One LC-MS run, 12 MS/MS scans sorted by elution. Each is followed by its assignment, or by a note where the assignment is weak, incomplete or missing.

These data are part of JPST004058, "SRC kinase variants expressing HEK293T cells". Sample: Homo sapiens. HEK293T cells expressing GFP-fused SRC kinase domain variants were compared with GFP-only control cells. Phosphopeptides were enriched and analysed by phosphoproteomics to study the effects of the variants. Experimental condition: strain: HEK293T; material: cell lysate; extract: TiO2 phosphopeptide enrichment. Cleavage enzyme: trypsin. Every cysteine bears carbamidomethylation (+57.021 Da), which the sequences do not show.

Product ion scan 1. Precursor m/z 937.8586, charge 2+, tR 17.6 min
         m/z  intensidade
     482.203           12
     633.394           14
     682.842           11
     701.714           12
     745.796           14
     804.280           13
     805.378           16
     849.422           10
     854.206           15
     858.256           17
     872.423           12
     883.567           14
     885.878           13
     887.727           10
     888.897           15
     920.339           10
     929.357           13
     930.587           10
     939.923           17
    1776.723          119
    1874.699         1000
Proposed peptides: {"GRSS(+79.97)FY(+79.97)PDGGDQETAK": "very weak", "GRS(+79.97)SFY(+79.97)PDGGDQETAK": "very weak"}
Same sequence; the site is what is uncertain.
Ion assignments for the leading candidate: 805.378 is y8, 858.256 is b6, 929.357 is precursor-NH3^2, 1874.699 is precursor

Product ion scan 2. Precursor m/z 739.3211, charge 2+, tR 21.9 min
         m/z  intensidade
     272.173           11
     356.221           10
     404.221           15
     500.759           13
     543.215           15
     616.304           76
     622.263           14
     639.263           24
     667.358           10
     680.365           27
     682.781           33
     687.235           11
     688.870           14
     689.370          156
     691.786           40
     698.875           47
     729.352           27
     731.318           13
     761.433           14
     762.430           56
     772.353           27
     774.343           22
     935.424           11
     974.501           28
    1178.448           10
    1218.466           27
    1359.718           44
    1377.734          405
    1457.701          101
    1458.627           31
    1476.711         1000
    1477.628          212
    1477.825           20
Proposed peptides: {"ISVY(+79.97)YNEASSHK": "strong"}
Mods: phosphorylation on Y4
Precursor error: -0.7 ppm
Source protein: Tubulin beta-3 chain (TUBB3, Q13509)
Ion assignments: 772.353 is y7, 935.424 is y8, 1178.448 is y9, 639.263 is y10^2, 682.781 is y11^2, 543.215 is b4, 1477.628 is precursor

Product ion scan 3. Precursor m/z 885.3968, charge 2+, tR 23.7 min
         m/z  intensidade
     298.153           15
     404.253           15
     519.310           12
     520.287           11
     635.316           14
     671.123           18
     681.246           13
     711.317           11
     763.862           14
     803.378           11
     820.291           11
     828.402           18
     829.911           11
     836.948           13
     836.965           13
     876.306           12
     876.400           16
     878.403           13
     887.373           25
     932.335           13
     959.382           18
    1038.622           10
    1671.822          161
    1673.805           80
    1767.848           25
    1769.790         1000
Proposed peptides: {"RGPQLVCTGS(+79.97)DDGTVK": "weak", "RGPQLVCT(+79.97)GSDDGTVK": "very weak"}
Same sequence; the site is what is uncertain.
Ion assignments for the leading candidate: 404.253 is y4, 959.382 is y9, 876.400 is precursor-H2O^2, 1769.790 is precursor

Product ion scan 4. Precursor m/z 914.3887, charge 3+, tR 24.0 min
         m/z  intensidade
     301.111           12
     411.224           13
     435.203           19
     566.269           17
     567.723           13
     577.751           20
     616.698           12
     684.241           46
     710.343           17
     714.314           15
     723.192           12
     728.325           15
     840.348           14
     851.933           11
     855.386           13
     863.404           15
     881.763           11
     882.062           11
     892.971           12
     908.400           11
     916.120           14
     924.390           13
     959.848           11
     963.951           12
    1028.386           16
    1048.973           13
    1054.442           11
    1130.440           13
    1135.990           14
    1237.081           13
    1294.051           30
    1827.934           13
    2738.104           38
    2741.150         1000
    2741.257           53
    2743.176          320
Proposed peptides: {"GPPPT(+79.97)DPYGRPPPYDRGDY(+79.97)GPPGR": "very weak", "GPPPTDPY(+79.97)GRPPPYDRGDY(+79.97)GPPGR": "very weak", "GPPPTDPYGRPPPY(+79.97)DRGDY(+79.97)GPPGR": "very weak"}
Same sequence; the site is what is uncertain.
Ion assignments for the leading candidate: 1054.442 is y9, 1048.973 is y18^2, 1294.051 is y22^2, 908.400 is precursor-H2O^3, 2741.150 is precursor

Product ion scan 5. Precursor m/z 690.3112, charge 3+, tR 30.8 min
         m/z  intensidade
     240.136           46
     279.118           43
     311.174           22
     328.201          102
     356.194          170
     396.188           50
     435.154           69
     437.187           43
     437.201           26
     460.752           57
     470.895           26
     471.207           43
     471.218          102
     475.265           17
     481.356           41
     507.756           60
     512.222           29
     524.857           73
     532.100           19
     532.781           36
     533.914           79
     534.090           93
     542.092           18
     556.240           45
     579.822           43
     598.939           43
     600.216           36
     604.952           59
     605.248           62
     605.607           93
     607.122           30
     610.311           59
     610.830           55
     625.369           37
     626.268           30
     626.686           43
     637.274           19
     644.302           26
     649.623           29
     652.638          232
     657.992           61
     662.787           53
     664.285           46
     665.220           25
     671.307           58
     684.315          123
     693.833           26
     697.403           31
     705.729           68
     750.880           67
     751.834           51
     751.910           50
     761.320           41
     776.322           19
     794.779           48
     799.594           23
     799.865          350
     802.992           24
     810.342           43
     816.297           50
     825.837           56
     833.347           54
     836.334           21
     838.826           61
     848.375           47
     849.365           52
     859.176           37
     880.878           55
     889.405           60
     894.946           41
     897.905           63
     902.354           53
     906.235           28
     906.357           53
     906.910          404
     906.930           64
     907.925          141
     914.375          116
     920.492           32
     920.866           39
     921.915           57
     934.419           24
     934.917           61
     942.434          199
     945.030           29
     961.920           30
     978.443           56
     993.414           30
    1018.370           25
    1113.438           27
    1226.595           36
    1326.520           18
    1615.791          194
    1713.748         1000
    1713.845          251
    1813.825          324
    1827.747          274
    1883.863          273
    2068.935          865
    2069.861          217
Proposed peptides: {"GGAAVDPDS(+79.97)GLEHSAHVLEK": "moderate", "GGAAVDPDSGLEHS(+79.97)AHVLEK": "very weak"}
Same sequence; the site is what is uncertain.
Source protein: Poly [ADP-ribose] polymerase 1 (PARP1, P09874)
Ion assignments for the leading candidate: 625.369 is y5, 920.492 is y8, 460.752 is y8^2, 693.833 is y12^2, 799.865 is y14^2, 1713.748 is y15, 906.910 is y16^2, 1883.863 is y17, 942.434 is y17^2, 671.307 is y19^3, 356.194 is b5, 471.218 is b6, 961.920 is b19^2, 750.880 is y14-H3PO4^2, 1615.791 is y15-H3PO4, 848.375 is y15-H2O^2, 897.905 is y16-H2O^2, 328.201 is a5, 684.315 is precursor-H2O^3, 2068.935 is precursor

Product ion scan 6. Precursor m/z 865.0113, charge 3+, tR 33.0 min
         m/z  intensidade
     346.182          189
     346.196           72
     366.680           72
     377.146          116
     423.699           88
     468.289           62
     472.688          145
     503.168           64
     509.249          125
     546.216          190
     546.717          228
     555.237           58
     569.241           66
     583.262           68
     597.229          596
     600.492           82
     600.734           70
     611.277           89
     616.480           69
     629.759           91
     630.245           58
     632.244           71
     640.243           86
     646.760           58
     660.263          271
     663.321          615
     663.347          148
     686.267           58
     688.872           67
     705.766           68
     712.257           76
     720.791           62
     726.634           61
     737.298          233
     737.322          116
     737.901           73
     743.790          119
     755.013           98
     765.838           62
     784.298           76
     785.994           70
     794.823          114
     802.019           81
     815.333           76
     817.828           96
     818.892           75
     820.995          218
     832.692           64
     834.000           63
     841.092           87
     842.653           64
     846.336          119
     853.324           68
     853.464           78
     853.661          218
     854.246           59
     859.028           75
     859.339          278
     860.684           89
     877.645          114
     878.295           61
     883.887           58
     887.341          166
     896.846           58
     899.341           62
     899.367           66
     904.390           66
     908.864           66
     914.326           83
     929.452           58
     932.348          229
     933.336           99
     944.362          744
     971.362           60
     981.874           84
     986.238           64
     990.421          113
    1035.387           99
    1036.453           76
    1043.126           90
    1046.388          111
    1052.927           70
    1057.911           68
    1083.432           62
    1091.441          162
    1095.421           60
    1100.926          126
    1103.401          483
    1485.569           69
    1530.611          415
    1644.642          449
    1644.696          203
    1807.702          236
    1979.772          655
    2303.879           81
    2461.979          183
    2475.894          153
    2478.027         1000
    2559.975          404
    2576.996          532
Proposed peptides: none found

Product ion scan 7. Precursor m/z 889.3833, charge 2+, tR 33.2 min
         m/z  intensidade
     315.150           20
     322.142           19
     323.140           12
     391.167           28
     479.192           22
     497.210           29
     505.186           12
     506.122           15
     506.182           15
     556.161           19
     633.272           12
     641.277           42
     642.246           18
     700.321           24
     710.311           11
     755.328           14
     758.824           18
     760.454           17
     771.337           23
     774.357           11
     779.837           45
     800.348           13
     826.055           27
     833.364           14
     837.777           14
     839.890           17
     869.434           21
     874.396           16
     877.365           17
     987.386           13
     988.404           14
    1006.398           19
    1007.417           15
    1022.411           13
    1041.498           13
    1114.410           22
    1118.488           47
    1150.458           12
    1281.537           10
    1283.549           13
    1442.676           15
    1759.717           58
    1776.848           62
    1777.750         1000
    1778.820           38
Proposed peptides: {"GYFEYIEENKY(+79.97)SR": "moderate", "GYFEYIEENKYS(+79.97)R": "very weak"}
Same sequence; the site is what is uncertain.
Source protein: Heterogeneous nuclear ribonucleoprotein U (HNRNPU, Q00839)
Ion assignments for the leading candidate: 505.186 is y3, 633.272 is y4, 1118.488 is y8, 1281.537 is y9, 641.277 is y9^2, 497.210 is b4, 987.386 is y7-H2O, 479.192 is b4-H2O, 642.246 is b5-H2O, 755.328 is b6-H2O, 1777.750 is precursor

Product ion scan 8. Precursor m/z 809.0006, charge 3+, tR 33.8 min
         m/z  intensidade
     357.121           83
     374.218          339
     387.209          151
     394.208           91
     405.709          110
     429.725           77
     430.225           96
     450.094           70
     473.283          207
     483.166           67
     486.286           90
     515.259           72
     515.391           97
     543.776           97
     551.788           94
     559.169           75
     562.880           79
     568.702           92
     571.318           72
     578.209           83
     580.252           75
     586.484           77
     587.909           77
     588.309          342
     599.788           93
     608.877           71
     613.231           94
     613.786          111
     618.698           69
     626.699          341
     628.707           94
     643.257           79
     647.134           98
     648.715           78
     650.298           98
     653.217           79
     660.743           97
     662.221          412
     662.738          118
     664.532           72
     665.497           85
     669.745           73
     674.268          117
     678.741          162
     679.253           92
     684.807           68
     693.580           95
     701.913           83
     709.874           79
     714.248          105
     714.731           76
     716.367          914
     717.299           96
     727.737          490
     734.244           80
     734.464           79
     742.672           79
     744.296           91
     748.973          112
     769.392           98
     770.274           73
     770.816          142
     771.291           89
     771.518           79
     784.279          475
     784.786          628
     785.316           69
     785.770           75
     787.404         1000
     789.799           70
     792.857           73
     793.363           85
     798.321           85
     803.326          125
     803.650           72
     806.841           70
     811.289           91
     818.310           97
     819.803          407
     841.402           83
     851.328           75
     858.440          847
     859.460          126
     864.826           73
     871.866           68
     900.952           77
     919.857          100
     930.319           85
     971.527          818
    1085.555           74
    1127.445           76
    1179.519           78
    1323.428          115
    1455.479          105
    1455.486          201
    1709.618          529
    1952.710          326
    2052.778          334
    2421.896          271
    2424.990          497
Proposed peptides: {"ADRDESS(+79.97)PY(+79.97)AAMLAAQDVAQR": "strong"}
Mods: phosphorylation on S7 and phosphorylation on Y9
Precursor error: -0.8 ppm
Source protein: Small ribosomal subunit protein uS11 (RPS14, P62263)
Ion assignments: 374.218 is y3, 473.283 is y4, 588.309 is y5, 716.367 is y6, 787.404 is y7, 394.208 is y7^2, 858.440 is y8, 429.725 is y8^2, 971.527 is y9, 551.788 is y10^2, 792.857 is y14^2, 785.316 is y20^3, 674.268 is b6, 626.699 is b10^2, 1323.428 is b11, 662.221 is b11^2, 727.737 is b12^2, 784.279 is b13^2, 819.803 is b14^2, 1709.618 is b15, 1952.710 is b17, 769.392 is y7-H2O, 613.231 is b11-H3PO4^2, 653.217 is b11-H2O^2, 770.816 is b14-H3PO4^2, 811.289 is b14-NH3^2, 803.326 is precursor-NH3^3, 2424.990 is precursor, 387.209 is internal AAML, 483.166 is internal PY(+79.97)AA, 784.786 is b13^2 M+1, 793.363 is y14^2 M+1

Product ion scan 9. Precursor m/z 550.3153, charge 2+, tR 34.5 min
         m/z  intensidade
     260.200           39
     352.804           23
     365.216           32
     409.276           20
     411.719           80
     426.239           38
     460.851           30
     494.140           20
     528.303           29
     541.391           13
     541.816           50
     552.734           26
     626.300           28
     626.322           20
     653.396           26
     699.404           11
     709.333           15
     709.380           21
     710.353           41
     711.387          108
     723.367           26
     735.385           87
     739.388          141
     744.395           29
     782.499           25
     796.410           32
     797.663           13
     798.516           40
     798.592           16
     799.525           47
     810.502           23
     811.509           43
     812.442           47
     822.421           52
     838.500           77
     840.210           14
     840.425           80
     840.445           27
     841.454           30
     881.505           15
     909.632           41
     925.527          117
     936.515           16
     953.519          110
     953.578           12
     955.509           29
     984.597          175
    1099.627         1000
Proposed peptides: {"DWRPAITIK": "strong"}
Mods: none
Precursor error: -2.3 ppm
Source protein: SUMO-conjugating enzyme UBC9 (UBE2I, P63279)
Ion assignments: 260.200 is y2, 798.516 is y7, 984.597 is y8, 626.300 is b5, 739.388 is b6, 840.445 is b7, 953.519 is b8, 822.421 is b7-H2O, 411.719 is b7-H2O^2, 812.442 is a7, 925.527 is a8, 1099.627 is precursor

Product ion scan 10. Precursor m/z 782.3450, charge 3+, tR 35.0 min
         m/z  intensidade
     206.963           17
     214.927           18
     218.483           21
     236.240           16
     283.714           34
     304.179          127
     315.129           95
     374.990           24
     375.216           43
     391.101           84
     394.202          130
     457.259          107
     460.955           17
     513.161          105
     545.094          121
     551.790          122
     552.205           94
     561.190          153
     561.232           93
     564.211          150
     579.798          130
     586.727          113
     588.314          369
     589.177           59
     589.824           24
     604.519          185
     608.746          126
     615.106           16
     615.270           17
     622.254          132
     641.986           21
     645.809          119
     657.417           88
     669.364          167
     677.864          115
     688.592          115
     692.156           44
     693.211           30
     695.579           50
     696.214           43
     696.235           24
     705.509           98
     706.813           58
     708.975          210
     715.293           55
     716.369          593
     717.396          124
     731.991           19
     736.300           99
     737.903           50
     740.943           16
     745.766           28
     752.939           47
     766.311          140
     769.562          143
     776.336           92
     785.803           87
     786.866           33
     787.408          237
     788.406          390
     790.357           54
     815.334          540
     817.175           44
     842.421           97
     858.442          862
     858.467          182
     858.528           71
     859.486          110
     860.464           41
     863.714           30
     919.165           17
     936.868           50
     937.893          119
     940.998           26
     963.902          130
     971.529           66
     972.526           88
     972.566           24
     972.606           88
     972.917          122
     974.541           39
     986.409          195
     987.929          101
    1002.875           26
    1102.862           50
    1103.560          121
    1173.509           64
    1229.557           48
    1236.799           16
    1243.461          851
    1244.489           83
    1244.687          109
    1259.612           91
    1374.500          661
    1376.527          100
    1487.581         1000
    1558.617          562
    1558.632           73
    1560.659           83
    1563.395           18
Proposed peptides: {"ADRDESSPY(+79.97)AAMLAAQDVAQR": "strong"}
Mods: phosphorylation on Y9
Precursor error: -1.0 ppm
Source protein: Small ribosomal subunit protein uS11 (RPS14, P62263)
Ion assignments: 588.314 is y5, 716.369 is y6, 787.408 is y7, 394.202 is y7^2, 858.442 is y8, 971.529 is y9, 551.790 is y10^2, 1243.461 is b11, 1374.500 is b12, 1487.581 is b13, 1558.632 is b14, 815.334 is b15^2, 936.868 is b17^2, 986.409 is b18^2, 776.336 is precursor-H2O^3, 315.129 is internal AQD

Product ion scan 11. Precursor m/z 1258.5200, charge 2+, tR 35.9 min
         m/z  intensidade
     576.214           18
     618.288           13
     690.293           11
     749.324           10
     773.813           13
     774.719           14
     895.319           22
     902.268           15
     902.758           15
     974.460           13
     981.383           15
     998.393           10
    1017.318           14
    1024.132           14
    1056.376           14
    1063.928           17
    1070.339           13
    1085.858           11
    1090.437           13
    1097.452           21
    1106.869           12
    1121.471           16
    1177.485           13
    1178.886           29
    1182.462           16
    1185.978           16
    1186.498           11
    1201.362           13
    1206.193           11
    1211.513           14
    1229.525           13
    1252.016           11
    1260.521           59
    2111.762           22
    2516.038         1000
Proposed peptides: {"FMIQGGDFSNQNGTGGESIY(+79.97)GEK": "weak", "FMIQGGDFSNQNGTGGES(+79.97)IYGEK": "very weak"}
Same sequence; the site is what is uncertain.
Ion assignments for the leading candidate: 576.214 is y4, 1177.485 is y11, 749.324 is b7, 1097.452 is b10, 2516.038 is precursor

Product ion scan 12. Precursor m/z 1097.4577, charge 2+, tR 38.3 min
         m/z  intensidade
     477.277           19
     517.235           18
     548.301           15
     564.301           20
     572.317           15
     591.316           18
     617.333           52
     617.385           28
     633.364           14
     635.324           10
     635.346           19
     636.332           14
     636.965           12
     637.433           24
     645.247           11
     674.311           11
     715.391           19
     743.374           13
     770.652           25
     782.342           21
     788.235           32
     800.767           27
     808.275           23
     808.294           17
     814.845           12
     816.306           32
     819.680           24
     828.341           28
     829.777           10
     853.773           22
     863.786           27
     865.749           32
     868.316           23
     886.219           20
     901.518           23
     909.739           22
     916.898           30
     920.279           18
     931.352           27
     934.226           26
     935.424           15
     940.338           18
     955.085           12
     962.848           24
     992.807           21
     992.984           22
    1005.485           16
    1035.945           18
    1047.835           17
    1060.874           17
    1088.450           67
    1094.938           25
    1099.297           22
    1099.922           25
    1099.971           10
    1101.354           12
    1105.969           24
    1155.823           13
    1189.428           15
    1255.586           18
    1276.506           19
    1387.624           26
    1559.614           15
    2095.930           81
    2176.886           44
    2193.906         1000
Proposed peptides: {"LSYLSAPGSEYSMY(+79.97)STDSR": "very weak", "LSYLSAPGSEYSMYS(+79.97)TDSR": "very weak", "LSYLSAPGSEYSMYSTDS(+79.97)R": "very weak", "LSYLSAPGSEYSMYST(+79.97)DSR": "very weak"}
Same sequence; the site is what is uncertain.
Source protein: Tight junction protein 1 (TJP1, Q07157)
Ion assignments for the leading candidate: 808.294 is y6, 1189.428 is y9, 477.277 is b4, 564.301 is b5, 635.346 is b6, 1005.485 is b10, 1255.586 is b12, 617.333 is b6-H2O, 1088.450 is precursor-H2O^2, 2193.906 is precursor